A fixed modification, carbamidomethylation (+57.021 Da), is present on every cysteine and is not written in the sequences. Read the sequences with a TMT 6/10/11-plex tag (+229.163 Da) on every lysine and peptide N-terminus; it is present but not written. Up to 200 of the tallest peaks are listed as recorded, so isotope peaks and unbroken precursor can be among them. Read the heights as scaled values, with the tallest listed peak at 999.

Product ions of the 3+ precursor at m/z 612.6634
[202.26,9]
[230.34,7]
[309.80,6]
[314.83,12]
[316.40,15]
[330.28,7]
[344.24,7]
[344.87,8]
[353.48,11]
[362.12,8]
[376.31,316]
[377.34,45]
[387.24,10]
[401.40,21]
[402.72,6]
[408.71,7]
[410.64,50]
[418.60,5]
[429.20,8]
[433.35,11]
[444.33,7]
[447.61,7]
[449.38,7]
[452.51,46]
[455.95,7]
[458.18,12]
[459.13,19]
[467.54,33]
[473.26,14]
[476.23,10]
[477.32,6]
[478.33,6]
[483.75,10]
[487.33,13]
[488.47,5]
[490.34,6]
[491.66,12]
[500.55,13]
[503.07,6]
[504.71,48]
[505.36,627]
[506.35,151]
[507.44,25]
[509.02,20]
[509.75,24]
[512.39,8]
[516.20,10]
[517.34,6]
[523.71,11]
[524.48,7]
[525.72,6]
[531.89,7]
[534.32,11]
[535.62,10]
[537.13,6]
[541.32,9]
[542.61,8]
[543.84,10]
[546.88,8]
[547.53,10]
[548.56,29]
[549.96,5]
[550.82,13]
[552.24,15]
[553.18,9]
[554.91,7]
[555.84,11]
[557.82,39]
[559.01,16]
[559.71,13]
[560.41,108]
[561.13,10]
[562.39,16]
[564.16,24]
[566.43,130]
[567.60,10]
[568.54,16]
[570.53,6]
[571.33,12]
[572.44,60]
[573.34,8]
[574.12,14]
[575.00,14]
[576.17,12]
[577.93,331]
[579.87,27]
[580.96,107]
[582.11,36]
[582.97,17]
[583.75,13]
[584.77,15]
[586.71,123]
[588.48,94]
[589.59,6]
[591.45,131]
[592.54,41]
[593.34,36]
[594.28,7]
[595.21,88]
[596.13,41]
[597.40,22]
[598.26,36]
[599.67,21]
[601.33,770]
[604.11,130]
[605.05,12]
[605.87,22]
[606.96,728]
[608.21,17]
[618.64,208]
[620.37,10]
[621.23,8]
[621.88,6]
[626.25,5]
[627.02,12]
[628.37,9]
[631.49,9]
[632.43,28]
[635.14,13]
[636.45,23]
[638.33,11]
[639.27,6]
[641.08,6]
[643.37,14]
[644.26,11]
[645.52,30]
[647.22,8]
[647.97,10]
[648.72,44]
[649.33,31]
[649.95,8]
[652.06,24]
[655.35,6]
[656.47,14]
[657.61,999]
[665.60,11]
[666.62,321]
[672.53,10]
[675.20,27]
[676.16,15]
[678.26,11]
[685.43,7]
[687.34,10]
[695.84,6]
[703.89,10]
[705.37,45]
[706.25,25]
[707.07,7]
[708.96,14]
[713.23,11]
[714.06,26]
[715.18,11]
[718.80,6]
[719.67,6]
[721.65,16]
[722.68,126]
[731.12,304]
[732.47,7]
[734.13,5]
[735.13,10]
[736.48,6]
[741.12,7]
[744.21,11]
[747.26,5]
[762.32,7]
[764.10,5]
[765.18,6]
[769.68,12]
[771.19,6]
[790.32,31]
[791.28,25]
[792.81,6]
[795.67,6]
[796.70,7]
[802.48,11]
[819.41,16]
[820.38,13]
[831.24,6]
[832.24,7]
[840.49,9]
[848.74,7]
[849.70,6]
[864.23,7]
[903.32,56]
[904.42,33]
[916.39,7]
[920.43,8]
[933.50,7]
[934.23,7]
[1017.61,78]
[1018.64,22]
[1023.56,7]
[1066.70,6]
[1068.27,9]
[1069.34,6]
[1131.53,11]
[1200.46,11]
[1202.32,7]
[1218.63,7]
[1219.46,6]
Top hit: DQTTDLNNSLEK (prob. 99%)
PTMs: only the fixed ones | Elemental formula: C71[13C]8H132N18[15N]2O29 | Precursor error: +0.3 ppm | Bonds covered: 8 of 11
Labelled peaks:
376.31 y1
505.36 y2
618.64 y3
705.37 y4
467.54 y6++
675.20 b4
790.32 b5
903.32 b6
452.51 b6++
1017.61 b7
566.43 b8++
666.62 b10++
731.12 b11++
657.61 b10-H2O++
606.96 parent-H2O+++
377.34 y1 iso1
506.35 y2 iso1
676.16 b4 iso1
706.25 y4 iso1
904.42 b6 iso1
1018.64 b7 iso1

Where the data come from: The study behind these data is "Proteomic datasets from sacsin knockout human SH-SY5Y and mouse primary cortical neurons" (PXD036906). The sample was prepared from Mus musculus. Proteins were proteolysed with trypsin. The data were collected using CID fragmentation. Fragment masses are of low resolution, good to about 0.5 m/z.